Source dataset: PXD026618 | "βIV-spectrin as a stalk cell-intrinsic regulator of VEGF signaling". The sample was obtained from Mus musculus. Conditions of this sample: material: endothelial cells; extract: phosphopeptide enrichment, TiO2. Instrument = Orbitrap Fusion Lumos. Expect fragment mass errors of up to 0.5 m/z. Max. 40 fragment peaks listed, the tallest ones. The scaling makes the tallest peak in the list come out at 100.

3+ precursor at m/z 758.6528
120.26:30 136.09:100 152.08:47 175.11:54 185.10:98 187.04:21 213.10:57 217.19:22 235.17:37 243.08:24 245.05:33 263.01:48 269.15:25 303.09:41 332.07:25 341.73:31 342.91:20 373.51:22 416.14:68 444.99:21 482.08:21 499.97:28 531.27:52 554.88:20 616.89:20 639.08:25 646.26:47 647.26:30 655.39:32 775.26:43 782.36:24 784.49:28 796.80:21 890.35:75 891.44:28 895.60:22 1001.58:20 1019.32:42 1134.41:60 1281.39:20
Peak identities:
175.11: y1 +R
303.09: y2 +Q
152.08: y2(2+)
416.14: y3 +L
531.27: y4 +D
646.26: y5 +D
775.26: y6 +E
890.35: y7 +D
1019.32: y8 +E
1134.41: y9 +D
1281.39: y10 +F
895.60: y15(2+)
213.10: b2 +VL
782.36: b9-98
1001.58: b19-98(2+)
185.10: a2
891.44: y7 13C
Best match: VLEAADGS(+79.97)GIFDEDEDDLQR 99%
Modified residues: phosphorylation on S8
Chemical formula: C91H141N24O42P
Calculated monoisotopic mass: 2272.9373 Da
Intensity explained: 54%
Bonds covered: 12 of 19
Source protein: Ataxin-3 (Atxn3, Q9CVD2)
Location: 212-231
Organism: Mus musculus
Neutral mass: 2272.937 Da
Order not shown by the fragments: V1-L2, E3-A5, D6-I10